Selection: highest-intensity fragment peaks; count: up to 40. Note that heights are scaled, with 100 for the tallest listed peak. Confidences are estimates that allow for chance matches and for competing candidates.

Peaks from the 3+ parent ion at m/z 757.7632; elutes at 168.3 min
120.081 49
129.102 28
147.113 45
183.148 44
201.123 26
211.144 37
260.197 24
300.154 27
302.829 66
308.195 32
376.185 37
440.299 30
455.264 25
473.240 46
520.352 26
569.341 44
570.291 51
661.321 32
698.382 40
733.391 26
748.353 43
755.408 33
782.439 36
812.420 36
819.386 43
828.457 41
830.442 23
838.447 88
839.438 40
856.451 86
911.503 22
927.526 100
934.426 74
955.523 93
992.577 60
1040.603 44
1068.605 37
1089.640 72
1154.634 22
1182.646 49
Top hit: RLGIEEGTVLNPPIFDLFLK (firm, 99%)
Elemental formula: C107H171N25O29; Precursor error: +0.1 ppm; Intensity explained: 75%; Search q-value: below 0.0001; Protein match: Phosphoribosylaminoimidazole-succinocarboxamide synthase (purC, B4EY76)
Fragment matches:
immonium F: 120.081
y(1)-18: 129.102
y(1): 147.113
int PI-28: 183.148
int TV: 201.123
int PI: 211.144
y(2): 260.197
int GIE: 300.154
int PPI: 308.195
int IFD: 376.185
b(4): 440.299
int PPIF: 455.264
int PIFD: 473.240
y(4): 520.352
b(5): 569.341
int PPIFD: 570.291
b(6): 698.382
int PIFDLF: 733.391
b(7): 755.408
y(6): 782.439
a(8): 828.457
b(8)-18: 838.447
b(8): 856.451
a(9): 927.526
b(9): 955.523
y(8): 992.577
b(10): 1068.605
y(9): 1089.640
b(11): 1182.646

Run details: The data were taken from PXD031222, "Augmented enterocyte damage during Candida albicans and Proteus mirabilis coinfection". Organisms in this study: Candida albicans and Proteus mirabilis HI4320. Recorded for this sample: strain: HI4320; medium: KBM cell culture medium; treatment: none (unconditioned medium); time: 5 h. Protease: trypsin. Acquired on Q Exactive HF.